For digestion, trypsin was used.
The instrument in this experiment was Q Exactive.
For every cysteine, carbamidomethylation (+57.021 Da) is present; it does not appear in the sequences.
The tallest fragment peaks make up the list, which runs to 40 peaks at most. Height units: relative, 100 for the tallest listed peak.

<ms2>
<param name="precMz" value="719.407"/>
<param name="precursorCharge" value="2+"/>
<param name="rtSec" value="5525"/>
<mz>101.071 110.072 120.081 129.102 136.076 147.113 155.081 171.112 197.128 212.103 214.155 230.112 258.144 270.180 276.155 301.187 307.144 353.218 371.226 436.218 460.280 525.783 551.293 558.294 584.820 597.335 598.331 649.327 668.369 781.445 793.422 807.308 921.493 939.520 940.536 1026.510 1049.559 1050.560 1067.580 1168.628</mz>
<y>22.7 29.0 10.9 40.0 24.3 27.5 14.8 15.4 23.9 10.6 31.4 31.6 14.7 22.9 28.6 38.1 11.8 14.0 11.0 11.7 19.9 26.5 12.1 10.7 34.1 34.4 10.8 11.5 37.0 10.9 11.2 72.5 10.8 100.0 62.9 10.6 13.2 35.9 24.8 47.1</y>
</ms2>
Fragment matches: 939.520: y9; 1168.628: y11; 129.102: y1-H2O; 668.369: y6; 1050.560: y10-NH3; 597.335: y5; 584.820: y11++; 230.112: int. TQ; 110.072: imm(H); 276.155: y2; 147.113: y1; 525.783: y10-NH3++; 1067.580: y10; 270.180: b3; 101.071: imm(Q); 460.280: y4; 171.112: b2; 258.144: y2-H2O; 353.218: b4-H2O; 1049.559: b11; 371.226: b4; 781.445: y7; 212.103: int. TQ-H2O
Top hit: LGVTQGTIAHALEK, almost certain
PTMs: none; Elemental formula: C63H108N18O20; Theoretical neutral mass: 1436.7987 Da; Bond coverage: 11 of 13; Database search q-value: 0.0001; Residues whose order the peaks leave open: L1-G2, G6-T7